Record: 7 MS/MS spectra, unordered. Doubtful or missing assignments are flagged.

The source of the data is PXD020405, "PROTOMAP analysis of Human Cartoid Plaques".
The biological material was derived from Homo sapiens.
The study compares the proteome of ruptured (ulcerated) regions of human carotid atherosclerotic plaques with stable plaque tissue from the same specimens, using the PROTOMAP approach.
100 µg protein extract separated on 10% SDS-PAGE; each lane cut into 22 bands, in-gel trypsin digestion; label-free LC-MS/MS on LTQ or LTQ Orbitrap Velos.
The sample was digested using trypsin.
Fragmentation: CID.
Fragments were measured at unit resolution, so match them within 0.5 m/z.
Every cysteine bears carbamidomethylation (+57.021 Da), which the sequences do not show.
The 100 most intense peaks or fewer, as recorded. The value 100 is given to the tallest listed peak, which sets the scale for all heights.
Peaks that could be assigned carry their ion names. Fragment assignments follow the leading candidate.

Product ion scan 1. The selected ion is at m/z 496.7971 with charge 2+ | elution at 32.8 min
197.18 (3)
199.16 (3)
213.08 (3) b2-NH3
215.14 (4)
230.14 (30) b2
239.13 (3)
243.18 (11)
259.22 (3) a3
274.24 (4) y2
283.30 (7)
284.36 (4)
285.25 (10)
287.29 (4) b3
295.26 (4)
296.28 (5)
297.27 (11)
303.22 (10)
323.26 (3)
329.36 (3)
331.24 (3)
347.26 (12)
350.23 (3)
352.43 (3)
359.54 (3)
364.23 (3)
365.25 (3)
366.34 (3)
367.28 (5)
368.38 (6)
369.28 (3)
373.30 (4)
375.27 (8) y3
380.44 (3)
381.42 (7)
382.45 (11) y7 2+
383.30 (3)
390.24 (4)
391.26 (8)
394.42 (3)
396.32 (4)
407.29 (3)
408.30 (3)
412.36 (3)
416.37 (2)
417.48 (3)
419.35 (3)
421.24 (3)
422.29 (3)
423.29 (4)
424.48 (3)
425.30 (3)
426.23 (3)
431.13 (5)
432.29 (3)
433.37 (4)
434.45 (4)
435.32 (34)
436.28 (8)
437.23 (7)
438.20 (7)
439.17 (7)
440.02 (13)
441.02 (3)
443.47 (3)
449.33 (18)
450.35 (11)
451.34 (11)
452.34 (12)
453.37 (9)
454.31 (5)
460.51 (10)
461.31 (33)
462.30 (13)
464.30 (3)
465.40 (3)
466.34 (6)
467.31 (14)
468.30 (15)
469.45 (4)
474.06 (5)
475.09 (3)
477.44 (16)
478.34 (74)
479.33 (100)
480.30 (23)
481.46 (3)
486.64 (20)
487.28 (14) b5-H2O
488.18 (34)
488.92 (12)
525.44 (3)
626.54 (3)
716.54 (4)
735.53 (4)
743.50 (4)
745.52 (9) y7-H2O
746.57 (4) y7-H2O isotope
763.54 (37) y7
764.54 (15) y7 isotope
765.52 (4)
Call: TKGFAITVR
Certainty: 98%
Monoisotopic mass: 991.5815 Da | Organism: Homo sapiens

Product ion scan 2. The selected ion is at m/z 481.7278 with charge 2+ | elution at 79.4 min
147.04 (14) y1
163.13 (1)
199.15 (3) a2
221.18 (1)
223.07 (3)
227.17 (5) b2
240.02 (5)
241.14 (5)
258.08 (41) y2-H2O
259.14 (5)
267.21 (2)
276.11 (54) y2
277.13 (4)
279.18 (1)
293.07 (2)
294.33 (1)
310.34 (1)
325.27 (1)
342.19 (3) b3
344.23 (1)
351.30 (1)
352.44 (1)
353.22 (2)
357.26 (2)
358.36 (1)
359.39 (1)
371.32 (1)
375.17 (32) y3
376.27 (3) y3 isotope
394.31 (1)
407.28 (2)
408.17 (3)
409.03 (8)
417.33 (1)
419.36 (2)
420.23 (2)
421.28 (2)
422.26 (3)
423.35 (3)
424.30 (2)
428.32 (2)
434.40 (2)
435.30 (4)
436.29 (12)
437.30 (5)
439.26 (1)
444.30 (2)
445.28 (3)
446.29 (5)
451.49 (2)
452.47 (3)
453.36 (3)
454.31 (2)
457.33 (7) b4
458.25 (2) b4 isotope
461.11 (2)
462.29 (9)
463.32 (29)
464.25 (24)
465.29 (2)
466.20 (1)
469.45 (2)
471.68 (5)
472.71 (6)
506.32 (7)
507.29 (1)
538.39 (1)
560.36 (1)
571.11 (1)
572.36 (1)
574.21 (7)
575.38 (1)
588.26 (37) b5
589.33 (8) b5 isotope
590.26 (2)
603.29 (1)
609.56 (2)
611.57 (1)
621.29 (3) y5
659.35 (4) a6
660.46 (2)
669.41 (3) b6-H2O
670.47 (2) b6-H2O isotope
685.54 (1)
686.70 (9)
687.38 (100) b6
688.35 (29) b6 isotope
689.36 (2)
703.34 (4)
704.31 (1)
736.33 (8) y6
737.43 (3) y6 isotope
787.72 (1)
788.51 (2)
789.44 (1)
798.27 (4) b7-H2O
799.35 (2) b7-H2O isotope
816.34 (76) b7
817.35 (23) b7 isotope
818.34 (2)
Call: IIDDMVEQ
Certainty: 99%
Monoisotopic mass: 961.4426 Da | Organism: Homo sapiens

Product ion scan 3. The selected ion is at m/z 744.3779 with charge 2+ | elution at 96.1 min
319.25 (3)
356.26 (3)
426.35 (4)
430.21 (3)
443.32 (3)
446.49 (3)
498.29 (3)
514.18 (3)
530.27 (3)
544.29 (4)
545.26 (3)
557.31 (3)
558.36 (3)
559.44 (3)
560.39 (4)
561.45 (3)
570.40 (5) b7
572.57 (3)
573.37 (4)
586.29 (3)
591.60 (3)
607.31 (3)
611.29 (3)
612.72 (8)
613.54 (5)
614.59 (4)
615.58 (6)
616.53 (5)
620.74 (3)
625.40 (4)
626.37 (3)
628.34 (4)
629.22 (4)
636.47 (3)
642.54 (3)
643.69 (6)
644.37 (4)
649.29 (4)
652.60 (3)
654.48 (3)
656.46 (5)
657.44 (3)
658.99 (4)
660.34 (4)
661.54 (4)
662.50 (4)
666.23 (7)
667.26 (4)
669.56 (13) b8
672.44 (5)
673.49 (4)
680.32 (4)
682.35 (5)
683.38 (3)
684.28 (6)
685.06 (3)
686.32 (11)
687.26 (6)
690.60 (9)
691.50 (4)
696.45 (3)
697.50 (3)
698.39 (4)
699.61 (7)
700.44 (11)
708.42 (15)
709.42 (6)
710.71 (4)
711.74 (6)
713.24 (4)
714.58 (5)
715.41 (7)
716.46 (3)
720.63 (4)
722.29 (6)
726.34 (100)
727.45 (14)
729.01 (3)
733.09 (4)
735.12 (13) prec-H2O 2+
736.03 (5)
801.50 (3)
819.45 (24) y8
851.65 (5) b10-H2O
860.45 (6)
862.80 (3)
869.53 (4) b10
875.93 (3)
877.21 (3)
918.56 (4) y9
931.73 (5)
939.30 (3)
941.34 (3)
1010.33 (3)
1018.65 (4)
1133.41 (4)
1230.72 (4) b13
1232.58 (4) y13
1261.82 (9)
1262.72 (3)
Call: AALVSGAVSINSCPAA
Certainty: 90%
Monoisotopic mass: 1486.7450 Da | Organism: Homo sapiens

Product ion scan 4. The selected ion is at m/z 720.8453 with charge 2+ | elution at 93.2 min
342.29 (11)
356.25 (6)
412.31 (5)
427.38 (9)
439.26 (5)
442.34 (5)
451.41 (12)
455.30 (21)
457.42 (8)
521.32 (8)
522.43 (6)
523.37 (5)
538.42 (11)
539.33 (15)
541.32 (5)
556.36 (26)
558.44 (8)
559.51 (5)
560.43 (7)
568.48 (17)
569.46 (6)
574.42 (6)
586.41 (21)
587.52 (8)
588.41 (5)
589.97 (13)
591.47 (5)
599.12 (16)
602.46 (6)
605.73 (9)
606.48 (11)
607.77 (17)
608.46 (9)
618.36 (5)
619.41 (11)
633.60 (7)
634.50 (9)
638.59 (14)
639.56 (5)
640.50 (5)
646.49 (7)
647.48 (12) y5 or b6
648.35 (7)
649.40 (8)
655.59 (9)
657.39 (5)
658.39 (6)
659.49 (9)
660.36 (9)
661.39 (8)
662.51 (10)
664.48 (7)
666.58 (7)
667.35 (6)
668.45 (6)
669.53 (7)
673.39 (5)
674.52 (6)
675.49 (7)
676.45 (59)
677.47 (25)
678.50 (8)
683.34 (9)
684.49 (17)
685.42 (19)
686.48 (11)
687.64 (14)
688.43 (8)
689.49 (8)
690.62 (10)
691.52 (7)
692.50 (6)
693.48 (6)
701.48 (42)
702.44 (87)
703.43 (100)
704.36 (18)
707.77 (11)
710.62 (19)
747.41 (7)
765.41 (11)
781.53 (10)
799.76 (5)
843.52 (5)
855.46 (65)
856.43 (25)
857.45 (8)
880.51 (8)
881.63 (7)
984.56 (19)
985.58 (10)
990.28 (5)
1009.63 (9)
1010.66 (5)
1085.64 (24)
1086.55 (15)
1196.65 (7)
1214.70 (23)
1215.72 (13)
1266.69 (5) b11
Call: VDEFVGM(ox)LDMLR
Certainty: 40%

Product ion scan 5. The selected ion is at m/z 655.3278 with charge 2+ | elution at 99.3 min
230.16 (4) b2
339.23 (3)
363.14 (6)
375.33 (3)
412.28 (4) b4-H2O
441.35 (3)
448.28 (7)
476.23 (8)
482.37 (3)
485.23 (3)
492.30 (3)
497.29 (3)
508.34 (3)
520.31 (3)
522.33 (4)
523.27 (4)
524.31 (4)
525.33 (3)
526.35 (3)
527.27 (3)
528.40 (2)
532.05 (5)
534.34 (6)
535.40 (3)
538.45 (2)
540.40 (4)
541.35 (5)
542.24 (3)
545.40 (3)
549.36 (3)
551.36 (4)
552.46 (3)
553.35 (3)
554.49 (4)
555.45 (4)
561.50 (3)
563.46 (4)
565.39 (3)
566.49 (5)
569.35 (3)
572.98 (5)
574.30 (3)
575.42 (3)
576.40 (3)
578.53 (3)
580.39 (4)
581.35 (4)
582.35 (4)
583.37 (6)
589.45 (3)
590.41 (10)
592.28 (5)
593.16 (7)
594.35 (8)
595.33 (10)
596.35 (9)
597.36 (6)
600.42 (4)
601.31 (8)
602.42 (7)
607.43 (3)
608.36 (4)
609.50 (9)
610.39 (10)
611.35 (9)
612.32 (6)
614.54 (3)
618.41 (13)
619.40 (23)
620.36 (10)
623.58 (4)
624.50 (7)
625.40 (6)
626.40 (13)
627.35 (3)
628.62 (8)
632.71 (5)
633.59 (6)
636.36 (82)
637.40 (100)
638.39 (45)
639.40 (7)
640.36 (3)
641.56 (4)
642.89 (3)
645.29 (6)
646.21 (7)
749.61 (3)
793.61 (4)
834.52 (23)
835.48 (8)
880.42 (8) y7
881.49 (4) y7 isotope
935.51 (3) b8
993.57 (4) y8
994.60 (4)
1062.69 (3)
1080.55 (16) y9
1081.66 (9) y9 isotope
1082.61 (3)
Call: TQSIMM(ox)QVLDK
Certainty: 85%
Other possibilities: TQSIM(ox)MQVLDK (5%)
Positional isomers that this scan does not fully resolve.
Monoisotopic mass: 1308.6418 Da | Organism: Homo sapiens

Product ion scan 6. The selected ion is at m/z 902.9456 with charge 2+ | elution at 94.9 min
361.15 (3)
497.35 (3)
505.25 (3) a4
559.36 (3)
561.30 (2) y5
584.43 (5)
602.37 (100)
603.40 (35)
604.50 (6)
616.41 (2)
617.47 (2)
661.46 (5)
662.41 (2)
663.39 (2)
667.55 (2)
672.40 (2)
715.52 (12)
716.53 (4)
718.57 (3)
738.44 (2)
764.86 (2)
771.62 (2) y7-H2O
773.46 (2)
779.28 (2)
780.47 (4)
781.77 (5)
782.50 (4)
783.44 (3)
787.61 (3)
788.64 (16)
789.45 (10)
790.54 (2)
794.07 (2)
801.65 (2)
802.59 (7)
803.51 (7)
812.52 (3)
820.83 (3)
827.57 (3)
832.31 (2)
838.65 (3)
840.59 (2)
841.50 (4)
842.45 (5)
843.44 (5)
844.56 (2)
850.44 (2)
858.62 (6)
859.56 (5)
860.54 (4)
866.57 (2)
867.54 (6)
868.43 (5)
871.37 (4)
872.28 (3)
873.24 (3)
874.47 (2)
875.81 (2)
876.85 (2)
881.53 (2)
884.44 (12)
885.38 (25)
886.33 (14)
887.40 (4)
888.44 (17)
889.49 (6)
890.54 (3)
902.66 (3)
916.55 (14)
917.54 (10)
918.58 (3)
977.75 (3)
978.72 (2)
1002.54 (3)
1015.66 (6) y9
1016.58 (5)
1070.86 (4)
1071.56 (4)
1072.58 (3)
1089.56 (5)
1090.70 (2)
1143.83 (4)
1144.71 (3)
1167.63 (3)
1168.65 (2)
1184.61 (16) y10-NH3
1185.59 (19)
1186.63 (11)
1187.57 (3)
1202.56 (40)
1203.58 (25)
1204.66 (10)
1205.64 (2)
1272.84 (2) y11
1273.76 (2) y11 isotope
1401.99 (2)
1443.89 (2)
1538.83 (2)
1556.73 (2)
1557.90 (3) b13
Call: HEHEAWPEDLISLTK
Certainty: 90%
Monoisotopic mass: 1803.8792 Da | Organism: Homo sapiens

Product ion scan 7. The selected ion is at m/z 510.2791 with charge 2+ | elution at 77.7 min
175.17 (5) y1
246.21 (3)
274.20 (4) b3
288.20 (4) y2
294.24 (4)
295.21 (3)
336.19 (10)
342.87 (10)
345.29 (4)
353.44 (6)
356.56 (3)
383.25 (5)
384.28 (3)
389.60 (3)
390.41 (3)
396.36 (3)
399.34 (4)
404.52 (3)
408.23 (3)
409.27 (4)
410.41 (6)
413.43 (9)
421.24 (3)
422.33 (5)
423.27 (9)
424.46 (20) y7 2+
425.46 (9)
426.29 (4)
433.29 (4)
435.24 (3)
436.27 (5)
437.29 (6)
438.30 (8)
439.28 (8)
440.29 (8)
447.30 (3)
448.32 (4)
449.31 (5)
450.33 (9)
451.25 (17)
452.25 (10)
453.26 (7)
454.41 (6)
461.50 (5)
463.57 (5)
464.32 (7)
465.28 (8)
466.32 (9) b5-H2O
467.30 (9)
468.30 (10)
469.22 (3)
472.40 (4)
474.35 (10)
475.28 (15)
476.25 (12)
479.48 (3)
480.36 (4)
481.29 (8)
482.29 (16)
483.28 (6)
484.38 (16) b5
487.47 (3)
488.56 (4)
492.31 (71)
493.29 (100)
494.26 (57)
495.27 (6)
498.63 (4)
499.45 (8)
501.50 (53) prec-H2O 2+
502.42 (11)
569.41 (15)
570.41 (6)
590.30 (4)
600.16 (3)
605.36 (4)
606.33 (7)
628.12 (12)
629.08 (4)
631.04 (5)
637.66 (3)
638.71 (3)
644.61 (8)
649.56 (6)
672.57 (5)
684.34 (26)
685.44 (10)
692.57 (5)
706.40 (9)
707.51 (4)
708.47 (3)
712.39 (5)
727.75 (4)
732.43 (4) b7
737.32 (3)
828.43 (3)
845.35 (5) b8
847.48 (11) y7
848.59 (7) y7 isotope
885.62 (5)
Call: DGTPIFTLR
Certainty: 85%
Other possibilities: ATDYPLIAR (10%)
The fragments do not clearly separate these candidates.
Monoisotopic mass: 1018.5447 Da | Organism: Homo sapiens